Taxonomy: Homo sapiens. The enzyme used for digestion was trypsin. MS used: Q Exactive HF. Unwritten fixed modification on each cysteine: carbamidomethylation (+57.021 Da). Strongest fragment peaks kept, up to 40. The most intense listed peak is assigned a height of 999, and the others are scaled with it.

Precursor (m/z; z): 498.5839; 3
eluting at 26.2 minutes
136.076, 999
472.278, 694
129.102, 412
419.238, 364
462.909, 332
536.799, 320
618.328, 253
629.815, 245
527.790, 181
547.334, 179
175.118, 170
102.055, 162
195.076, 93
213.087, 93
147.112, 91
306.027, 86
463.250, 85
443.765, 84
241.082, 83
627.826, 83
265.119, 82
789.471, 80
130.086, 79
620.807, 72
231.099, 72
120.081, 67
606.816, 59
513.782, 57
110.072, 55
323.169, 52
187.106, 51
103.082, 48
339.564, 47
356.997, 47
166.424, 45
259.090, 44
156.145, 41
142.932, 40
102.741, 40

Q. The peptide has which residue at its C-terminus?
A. F (phenylalanine).

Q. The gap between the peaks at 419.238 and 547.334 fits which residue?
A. The gap is 128.096, which matches lysine (K), residue mass 128.095.

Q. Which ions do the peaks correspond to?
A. y3 +PRF 419.238 | y4 +K 547.334 | y6 +NK 789.471 | y7^2+ +P 443.765 | y8^2+ +G 472.278 | y9^2+ +E 536.799 | y10^2+ +Y 618.328 | b2 +EE 259.090 | y9-H2O^2+ 527.790 | b2-H2O 241.082 | a1 102.055 | a2 231.099 | F immonium 120.081 | Y immonium 136.076

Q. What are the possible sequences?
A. EEYEGPNKKPRF
Assignment confidence: 0.99

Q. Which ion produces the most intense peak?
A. It is Y immonium at m/z 136.076: the immonium ion of tyrosine.

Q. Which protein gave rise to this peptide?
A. Splicing factor, proline- and glutamine-rich (SFPQ, P23246), residues 696 to 707.

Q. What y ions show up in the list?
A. y3, y4, y6, y7, y8, y9 and y10.

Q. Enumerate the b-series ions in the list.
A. b2.